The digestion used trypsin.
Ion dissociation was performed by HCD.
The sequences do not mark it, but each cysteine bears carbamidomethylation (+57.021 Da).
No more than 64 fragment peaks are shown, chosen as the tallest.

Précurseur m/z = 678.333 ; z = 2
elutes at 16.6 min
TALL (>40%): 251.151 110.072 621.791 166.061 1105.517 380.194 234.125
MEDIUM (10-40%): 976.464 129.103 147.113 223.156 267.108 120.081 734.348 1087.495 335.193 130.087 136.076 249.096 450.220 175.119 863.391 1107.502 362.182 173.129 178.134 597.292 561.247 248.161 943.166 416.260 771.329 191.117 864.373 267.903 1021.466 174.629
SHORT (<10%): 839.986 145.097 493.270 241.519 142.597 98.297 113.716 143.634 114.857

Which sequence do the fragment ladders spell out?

From precursor m/z 678.333 and charge 2+, the neutral mass comes to 1354.651 Da.

y series, C-terminal residue first, counted from water plus a proton (19.018):
y1 147.113: +128.095 = K
y2 248.161: +101.048 = T
y3 335.193: +87.032 = S
y4 450.220: +115.027 = D
y5 597.292: +147.072 = F
y6 734.348: +137.056 = H
y7 863.391: +129.043 = E
y9 1105.517: +242.126 = a gap consistent with E + L/I, or K + N
Between the last y ion and the whole peptide (MH+): 250.14 = a gap consistent with H + L/I

b series, read from the N-terminus, beginning at a proton (1.007):
b2 251.151: +250.144 = a gap consistent with H + L/I
b3 380.194: +129.043 = E
b ion 1021.466: +641.272 = a gap that this step does not resolve
Spacing between the final b ion and MH+ minus water: 316.18 = a gap that this step does not resolve

b 380.194 plus y 863.391 differs from the neutral mass plus two protons by 113.08 = L/I

What the steps support is [gap 250.144]ELEHFDSTK; they leave the rest open. Mass does not tell L from I, so L stands for either.

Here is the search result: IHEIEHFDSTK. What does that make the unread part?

250.144 = IH (calculated 250.143)
Whole peptide: calculated 1354.652 Da, measured 1354.651.

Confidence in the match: 99%
Peak annotations: b2 = 251.151; immonium H = 110.072; y10++ = 621.791; y9 = 1105.517; b3 = 380.194; y1-H2O = 129.103; y1 = 147.113; a2 = 223.156; HE internal = 267.108; immonium F = 120.081; y6 = 734.348; y3 = 335.193; y1-NH3 = 130.087; HE-H2O internal = 249.096; y4 = 450.220; y7 = 863.391; b3-H2O = 362.182; y5 = 597.292; y2 = 248.161; b8 = 1021.466